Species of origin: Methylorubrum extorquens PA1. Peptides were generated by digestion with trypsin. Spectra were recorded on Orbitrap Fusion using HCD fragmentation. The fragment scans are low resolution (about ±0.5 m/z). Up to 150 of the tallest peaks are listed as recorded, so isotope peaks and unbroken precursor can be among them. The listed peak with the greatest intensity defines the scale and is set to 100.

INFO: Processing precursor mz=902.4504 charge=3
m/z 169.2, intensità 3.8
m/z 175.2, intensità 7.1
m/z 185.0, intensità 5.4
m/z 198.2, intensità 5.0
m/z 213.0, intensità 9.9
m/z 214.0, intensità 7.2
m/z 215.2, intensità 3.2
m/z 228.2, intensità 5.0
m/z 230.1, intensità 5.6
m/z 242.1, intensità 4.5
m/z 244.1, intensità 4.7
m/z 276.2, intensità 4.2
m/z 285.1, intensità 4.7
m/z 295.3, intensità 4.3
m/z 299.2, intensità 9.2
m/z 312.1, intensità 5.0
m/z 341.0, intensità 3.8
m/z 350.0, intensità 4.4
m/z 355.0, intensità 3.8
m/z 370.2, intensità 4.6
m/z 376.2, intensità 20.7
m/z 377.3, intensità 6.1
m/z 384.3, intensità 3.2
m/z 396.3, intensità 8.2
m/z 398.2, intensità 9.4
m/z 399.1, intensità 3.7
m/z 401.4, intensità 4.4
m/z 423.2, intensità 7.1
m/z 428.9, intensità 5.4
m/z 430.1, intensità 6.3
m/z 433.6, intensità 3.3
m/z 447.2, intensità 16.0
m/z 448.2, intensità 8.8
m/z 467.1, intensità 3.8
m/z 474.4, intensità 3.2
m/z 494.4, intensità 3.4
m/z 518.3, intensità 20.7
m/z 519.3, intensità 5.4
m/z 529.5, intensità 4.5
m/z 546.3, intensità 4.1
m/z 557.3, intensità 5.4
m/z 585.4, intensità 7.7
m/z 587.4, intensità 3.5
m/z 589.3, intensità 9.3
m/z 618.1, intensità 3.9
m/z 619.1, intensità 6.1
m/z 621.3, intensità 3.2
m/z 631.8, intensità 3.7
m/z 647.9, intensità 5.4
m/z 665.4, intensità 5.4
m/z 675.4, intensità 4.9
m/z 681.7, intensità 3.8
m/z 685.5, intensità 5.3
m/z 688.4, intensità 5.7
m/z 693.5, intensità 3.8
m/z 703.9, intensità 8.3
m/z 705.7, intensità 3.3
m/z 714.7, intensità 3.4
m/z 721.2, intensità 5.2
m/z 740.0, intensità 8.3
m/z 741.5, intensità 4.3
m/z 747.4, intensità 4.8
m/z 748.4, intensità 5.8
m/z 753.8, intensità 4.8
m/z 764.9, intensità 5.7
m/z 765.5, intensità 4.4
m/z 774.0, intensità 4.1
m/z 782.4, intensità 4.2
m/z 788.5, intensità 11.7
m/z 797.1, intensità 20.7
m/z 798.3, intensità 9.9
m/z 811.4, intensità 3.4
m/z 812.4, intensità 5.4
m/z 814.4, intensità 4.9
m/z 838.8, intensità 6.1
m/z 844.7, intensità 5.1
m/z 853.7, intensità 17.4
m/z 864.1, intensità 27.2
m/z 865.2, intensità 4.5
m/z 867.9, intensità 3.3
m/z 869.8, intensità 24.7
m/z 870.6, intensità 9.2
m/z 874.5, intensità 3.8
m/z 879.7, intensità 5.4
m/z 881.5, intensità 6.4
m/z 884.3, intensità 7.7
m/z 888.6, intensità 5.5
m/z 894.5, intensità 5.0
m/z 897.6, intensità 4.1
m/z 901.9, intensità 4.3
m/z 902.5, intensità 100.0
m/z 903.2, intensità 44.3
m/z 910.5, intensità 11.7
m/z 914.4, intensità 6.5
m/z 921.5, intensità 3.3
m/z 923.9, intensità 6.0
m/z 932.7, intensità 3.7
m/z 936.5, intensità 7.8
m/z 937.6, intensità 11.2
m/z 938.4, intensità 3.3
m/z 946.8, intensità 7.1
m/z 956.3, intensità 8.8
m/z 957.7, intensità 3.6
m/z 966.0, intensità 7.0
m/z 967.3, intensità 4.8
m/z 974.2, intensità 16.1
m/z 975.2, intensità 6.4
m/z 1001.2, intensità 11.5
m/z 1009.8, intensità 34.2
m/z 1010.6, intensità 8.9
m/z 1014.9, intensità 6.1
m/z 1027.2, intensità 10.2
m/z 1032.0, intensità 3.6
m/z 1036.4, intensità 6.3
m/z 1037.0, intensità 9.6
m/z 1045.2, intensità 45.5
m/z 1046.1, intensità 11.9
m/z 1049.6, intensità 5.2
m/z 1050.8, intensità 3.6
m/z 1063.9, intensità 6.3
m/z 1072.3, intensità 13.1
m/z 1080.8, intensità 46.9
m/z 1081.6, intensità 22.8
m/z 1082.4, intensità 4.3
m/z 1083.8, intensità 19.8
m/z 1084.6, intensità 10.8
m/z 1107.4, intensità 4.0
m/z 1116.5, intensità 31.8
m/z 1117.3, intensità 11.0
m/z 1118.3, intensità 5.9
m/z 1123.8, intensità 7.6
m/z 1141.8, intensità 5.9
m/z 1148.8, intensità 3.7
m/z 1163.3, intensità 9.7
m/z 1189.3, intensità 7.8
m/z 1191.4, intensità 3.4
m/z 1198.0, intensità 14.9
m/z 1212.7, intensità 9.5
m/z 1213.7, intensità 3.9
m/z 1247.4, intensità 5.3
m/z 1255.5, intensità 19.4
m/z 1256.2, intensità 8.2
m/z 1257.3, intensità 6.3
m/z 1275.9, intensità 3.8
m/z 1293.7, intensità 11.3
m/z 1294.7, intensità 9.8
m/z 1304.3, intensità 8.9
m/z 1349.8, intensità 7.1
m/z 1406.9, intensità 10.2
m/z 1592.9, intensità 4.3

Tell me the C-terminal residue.
R, arginine.

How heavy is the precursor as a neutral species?
Mass (neutral) 2704.329 Da, computed as (m/z − 1.00728) × 3.

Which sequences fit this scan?
  VPDYAAAAQLINEHEFGNGTAIFTR | secure, 99%

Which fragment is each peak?
y1 (175.2) | y2 (276.2) | y3 (423.2) | y7 (765.5) | y8 (879.7) | y9 (936.5) | y10 (1083.8) | y11 (1212.7) | y12 (1349.8) | y12^2+ (675.4) | y13^2+ (740.0) | y14^2+ (797.1) | y15^2+ (853.7) | y17^2+ (974.2) | y18^2+ (1009.8) | y19^2+ (1045.2) | y20^2+ (1080.8) | y21^2+ (1116.5) | y22^2+ (1198.0) | y23^2+ (1255.5) | y24^3+ (869.8) | b3 (312.1) | b5 (546.3) | b7 (688.4) | a2 (169.2) | y4-H2O or a5 (518.3) | y5-H2O or a6 (589.3) | y10 13C (1084.6) | y11 13C (1213.7)